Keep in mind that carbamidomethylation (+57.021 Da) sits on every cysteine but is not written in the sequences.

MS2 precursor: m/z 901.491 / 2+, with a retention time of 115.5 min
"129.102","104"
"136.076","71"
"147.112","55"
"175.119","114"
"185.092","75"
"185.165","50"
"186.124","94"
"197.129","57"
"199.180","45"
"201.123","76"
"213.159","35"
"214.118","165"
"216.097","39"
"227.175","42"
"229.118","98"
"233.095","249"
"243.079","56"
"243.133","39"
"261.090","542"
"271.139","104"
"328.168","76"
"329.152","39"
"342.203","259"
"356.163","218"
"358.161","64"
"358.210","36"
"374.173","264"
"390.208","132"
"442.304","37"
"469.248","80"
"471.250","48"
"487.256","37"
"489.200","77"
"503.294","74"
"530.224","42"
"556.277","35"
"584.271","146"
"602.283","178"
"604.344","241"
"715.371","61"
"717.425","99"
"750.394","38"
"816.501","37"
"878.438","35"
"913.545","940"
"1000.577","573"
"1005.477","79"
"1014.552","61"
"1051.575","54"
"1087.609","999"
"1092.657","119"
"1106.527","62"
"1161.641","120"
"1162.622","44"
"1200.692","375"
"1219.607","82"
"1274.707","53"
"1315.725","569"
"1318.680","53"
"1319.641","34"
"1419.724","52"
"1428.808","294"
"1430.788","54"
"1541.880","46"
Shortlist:
1. EMILDLSSPVITLSQR [firm]
PTMs: none; Elemental formula: C78H136N20O26S; Calculated monoisotopic mass: 1800.9655 Da; Explained intensity: 78%; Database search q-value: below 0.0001; Protein match: Component of the piezosome (Stressosome) (BATR1942_04320, A0ABM5LVA5); Protein positions: 159-174; Species: Bacillus atrophaeus; Measured neutral mass: 1800.967 Da; Order not shown by the fragments: E1-M2, S14-Q15
Interpreted peaks:
| m/z | ion |
|---|---|
| 1087.61 | y10 |
| 913.55 | y8 |
| 1000.58 | y9 |
| 1315.73 | y12 |
| 261.09 | b2 |
| 1200.69 | y11 |
| 1428.81 | y13 |
| 374.17 | b3 |
| 342.20 | int ILD |
| 233.10 | a2 |
| 604.34 | y5 |
| 356.16 | b3-H2O |
| 602.28 | b5 |
| 584.27 | b5-H2O |
| 390.21 | y3 |
| 175.12 | y1 |
| 717.43 | y6 |
| 229.12 | int LD |
| 469.25 | b4-H2O |
| 201.12 | int LS |
| 185.09 | int SP |
| 503.29 | y4 |
| 715.37 | b6 |
| 197.13 | int PV |
| 243.08 | b2-H2O |
| 185.17 | int VI-CO |
| 1541.88 | y14 |
| 199.18 | int IL-CO |
| 227.18 | int IL |
| 216.10 | int SQ |
| 487.26 | b4 |
| 816.50 | y7 |
| 213.16 | int VI |

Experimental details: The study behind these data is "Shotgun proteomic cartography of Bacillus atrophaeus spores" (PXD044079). The sample derives from Bacillus atrophaeus ATCC 9372. Sample conditions: strain: ATCC 9372; material: spores; extract: SDS-PAGE single band, trypsin digest. Protein digestion was performed with trypsin. Mass spectrometer used: Q Exactive HF.